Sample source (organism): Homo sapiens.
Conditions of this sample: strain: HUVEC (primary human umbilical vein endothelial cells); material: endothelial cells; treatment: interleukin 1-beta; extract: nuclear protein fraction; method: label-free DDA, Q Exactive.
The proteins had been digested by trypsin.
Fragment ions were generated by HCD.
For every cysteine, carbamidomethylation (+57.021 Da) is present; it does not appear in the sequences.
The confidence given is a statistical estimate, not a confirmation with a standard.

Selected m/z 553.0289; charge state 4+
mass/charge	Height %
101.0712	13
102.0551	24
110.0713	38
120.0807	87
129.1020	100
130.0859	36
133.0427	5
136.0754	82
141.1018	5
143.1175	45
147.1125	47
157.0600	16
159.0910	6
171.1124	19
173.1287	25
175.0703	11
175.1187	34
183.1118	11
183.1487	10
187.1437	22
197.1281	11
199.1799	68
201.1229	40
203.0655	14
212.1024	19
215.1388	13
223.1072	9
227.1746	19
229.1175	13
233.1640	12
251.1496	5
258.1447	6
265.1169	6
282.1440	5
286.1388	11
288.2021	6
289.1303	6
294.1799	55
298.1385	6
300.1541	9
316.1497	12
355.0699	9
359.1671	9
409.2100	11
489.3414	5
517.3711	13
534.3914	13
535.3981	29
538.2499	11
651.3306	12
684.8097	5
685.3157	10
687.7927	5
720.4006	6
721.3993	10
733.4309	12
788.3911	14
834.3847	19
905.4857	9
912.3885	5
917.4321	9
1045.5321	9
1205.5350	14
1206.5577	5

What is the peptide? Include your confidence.
ILSDIGLEYCKEHIEDFK (firm)

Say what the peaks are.
102.0551 = immonium E, 110.0713 = immonium H, 120.0807 = immonium F, 129.1020 = y1-H2O, 130.0859 = y1-NH3, 133.0427 = immonium C(cam), 136.0754 = immonium Y, 143.1175 = internal IG-CO, 147.1125 = y1, 171.1124 = internal IG, 173.1287 = internal LS-CO, 175.0703 = internal SD-CO, 183.1118 = internal LS-H2O, 199.1799 = a2, 201.1229 = internal LS, 203.0655 = internal SD, 227.1746 = b2, 229.1175 = internal DI, 251.1496 = internal HI, 258.1447 = internal KE, 282.1440 = internal GLE-H2O, 286.1388 = internal DIG, 289.1303 = internal CK, 294.1799 = y2, 298.1385 = internal LSD-H2O, 300.1541 = internal GLE, 316.1497 = internal LSD, 409.2100 = y3, 538.2499 = y4, 651.3306 = y5, 684.8097 = y10^2+, 788.3911 = y6, 834.3847 = y13^2+, 917.4321 = y7, 1045.5321 = y8

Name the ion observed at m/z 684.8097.
It is y10^2+ at m/z 684.8097: the last 10 residues (YCKEHIEDFK), charge 2+.